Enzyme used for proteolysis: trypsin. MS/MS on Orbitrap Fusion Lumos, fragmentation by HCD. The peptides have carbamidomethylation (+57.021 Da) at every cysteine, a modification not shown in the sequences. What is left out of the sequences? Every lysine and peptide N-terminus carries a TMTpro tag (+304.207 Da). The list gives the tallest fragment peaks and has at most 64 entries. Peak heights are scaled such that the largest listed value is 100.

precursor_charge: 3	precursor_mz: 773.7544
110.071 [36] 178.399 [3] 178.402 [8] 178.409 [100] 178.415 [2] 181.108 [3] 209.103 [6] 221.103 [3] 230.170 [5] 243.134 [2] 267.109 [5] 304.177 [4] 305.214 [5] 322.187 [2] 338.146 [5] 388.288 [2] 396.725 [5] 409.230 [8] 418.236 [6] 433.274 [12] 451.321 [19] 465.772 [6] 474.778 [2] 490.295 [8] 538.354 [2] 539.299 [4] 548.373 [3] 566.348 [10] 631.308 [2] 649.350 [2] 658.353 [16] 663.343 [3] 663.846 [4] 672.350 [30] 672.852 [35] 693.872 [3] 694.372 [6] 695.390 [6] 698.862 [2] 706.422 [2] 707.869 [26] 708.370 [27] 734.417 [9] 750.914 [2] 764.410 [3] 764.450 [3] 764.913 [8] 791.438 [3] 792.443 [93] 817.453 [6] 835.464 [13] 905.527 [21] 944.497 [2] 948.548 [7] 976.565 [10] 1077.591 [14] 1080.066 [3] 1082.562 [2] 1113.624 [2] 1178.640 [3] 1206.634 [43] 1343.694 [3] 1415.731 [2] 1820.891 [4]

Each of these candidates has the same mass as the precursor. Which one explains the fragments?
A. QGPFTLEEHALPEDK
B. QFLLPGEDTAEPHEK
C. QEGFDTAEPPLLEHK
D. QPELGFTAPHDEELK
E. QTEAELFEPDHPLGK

Answer: A
b and y ions matched to peaks: 19 for A, 2 for B, 2 for C, 5 for D and 2 for E.

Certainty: 0.99
Assigned peaks: y1 (451.321), y2 (566.348), y3 (695.390), y4 (792.443), y4++ (396.725), y5 (905.527), y6 (976.565), y7 (1113.624), b1 (433.274), b2 (490.295), b4 (734.417), b5 (835.464), b6 (948.548), b7 (1077.591), b8 (1206.634), b9 (1343.694), b9++ (672.350), b10++ (707.869), b11++ (764.410), b5-H2O (817.453), b9-H2O++ (663.343), b10-H2O++ (698.862), a4 (706.422), a8 (1178.640), internal-HA-CO (181.108), internal-HA (209.103), internal-LE (243.134), internal-EH (267.109), internal-HAL (322.187), internal-EHA (338.146), Imm-H (110.071), cleaved tag (305.214), b9-H2O++ 13C (663.846), b9++ 13C (672.852), b10++ 13C (708.370)